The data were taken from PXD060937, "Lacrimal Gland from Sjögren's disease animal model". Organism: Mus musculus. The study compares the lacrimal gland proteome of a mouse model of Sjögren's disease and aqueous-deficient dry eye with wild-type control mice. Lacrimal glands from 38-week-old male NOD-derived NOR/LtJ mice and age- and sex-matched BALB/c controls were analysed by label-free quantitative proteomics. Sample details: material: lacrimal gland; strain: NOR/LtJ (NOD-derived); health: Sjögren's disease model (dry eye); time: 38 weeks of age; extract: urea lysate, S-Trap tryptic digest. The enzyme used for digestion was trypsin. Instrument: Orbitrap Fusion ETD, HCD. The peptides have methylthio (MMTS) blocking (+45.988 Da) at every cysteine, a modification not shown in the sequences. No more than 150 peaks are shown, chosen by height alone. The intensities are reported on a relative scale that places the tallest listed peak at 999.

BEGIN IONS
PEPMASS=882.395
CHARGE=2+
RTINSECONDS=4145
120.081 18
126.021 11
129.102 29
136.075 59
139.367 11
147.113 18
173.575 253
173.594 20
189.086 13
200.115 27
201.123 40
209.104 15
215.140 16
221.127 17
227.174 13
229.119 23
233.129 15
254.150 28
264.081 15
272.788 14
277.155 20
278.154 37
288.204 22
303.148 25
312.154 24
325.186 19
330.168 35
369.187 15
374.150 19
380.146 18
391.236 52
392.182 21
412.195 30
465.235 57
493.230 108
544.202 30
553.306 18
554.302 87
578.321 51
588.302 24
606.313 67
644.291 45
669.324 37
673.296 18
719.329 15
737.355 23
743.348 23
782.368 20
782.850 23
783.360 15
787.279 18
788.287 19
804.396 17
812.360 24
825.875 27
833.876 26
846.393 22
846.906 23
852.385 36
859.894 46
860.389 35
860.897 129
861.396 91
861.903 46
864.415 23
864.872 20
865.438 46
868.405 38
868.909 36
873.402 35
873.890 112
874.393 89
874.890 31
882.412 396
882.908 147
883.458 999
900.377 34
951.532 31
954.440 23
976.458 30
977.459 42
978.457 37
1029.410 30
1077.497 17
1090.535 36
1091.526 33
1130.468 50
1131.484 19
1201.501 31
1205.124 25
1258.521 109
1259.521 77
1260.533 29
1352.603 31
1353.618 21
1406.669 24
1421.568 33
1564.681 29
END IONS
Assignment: LASAYGATELQDYCGR
Estimated probability: 0.90
Mods: only the fixed ones
Calculated monoisotopic mass: 1762.7655 Da
Source protein: Galectin-3-binding protein (Lgals3bp, Q07797)
Precursor neutral mass: 1762.775 Da
Residues whose order the peaks leave open: L1-A4, Q11-D12, Y13-R16
Assignments: 136.08 = imm Y, 254.15 = b_3-H2O, 325.19 = b_4-H2O, 544.20 = y_4, 787.28 = y_6, 846.39 = b_9-H2O, 864.42 = b_9, 873.40 = precursor-H2O 2+, 873.89 = precursor-NH3 2+, 874.39 = precursor-NH3 2+ iso1, 874.89 = precursor-NH3 2+ iso2, 900.38 = y_7, 1029.41 = y_8, 1130.47 = y_9, 1201.50 = y_10, 1258.52 = y_11, 1259.52 = y_11 iso1, 1260.53 = y_11 iso2, 1421.57 = y_12